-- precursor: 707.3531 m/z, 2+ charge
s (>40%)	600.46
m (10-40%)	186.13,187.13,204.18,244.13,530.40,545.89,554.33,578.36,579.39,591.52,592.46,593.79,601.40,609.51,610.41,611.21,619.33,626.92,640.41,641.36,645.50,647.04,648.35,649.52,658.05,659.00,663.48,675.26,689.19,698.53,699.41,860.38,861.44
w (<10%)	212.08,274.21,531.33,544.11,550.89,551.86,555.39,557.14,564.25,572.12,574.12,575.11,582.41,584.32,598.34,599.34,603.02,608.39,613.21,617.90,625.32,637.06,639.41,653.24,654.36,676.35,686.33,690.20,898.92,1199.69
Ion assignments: y2 (244.13), y5 (530.40), y6 (645.50), y9 (860.38), y12 (1199.69), y12²⁺ (600.46), b5 (554.33), b6 (641.36), a2 (187.13), y9+i (861.44)
Candidate sequences: {"DVPNKSGADGQTPK": "99%"}
PTMs: none
Theoretical neutral mass: 1412.6896 Da
Mass error: +1.5 ppm
Matched intensity: 26%
Cleavages seen: 6 of 13
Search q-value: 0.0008
Source protein: Trans-Golgi network integral membrane protein 2 (TGOLN2, O43493)
Species: Homo sapiens
Neutral mass: 1412.692 Da
Residues whose order the peaks leave open: D1-V2, P3-K5, G7-A8, G10-T12, P13-K14

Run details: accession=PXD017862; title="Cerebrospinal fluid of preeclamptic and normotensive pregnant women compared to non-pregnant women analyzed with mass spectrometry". Sample source (organism): Homo sapiens. The study asks whether pregnancy-related proteins in cerebrospinal fluid are associated with preeclampsia. CSF collected at spinal anesthesia from preeclamptic women, normotensive pregnant women and non-pregnant women was compared by label-free proteomics. Sample conditions: material: cerebrospinal fluid. The protease here was trypsin. Peptides were fragmented with HCD and the spectra were recorded on Orbitrap Fusion Lumos. Fragment tolerance: 0.5 m/z.